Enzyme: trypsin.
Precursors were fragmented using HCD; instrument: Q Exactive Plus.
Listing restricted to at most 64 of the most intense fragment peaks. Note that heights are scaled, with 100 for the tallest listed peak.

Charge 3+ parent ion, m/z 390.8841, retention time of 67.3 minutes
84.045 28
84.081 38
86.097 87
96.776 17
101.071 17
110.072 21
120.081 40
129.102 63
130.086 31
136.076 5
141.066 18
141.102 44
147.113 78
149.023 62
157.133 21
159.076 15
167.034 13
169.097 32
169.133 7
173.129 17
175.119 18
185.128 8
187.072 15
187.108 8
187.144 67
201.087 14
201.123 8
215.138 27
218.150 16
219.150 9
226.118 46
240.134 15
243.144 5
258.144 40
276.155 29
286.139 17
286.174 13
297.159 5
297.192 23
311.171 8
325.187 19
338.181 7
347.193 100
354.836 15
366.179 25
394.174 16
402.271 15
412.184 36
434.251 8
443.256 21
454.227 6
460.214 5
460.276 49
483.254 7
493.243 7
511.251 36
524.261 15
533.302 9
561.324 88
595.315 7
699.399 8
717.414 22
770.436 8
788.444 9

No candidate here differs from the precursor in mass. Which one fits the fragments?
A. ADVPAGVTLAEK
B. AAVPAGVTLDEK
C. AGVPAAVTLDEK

A

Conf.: confident
Labelled peaks:
- 84.045: immonium E-H2O
- 84.081: immonium K-NH3
- 86.097: immonium L/I
- 129.102: y1-H2O
- 130.086: y1-NH3
- 141.102: PA-CO internal
- 147.113: y1
- 157.133: LA-CO internal
- 159.076: a2
- 169.097: PA internal
- 173.129: VT-CO internal
- 185.128: LA internal
- 187.072: b2
- 187.144: TL-CO internal
- 201.087: AE internal
- 201.123: VT internal
- 215.138: TL internal
- 226.118: PAG internal
- 258.144: a3
- 276.155: y2
- 286.139: b3
- 286.174: TLA internal
- 325.187: VPAG internal
- 347.193: y3
- 434.251: y9-H2O^2
- 443.256: y9^2
- 454.227: b5
- 460.276: y4
- 483.254: a6
- 493.243: b6-H2O
- 511.251: b6
- 561.324: y5
- 699.399: y7-H2O
- 717.414: y7
- 770.436: y8-H2O
- 788.444: y8